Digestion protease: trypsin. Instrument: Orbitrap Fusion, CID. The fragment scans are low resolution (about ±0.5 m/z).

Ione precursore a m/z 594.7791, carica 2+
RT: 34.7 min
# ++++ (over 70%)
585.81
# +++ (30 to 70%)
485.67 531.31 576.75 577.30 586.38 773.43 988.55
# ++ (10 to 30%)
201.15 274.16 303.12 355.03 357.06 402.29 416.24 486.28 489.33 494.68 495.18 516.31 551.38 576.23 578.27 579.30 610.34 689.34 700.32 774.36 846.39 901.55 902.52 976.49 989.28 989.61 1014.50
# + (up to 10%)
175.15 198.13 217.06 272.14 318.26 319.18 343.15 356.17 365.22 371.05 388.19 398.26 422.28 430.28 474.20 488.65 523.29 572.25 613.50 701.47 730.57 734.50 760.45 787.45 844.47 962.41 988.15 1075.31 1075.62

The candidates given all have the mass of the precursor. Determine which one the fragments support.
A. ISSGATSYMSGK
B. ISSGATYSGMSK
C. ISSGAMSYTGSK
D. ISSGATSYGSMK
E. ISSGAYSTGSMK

(E)
Matching b and y ions: 9 for A, 10 for B, 9 for C, 10 for D and 13 for E.

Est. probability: 99%
Marked peaks:
201.15 → b2
365.22 → y3
388.19 → a5
398.26 → b5-H2O
416.24 → b5
422.28 → y4
494.68 → y10²⁺
523.29 → y5
585.81 → precursor-H2O²⁺
610.34 → y6
773.43 → y7
774.36 → y7 M+1
844.47 → y8
901.55 → y9
988.55 → y10
1014.50 → a11
1075.62 → y11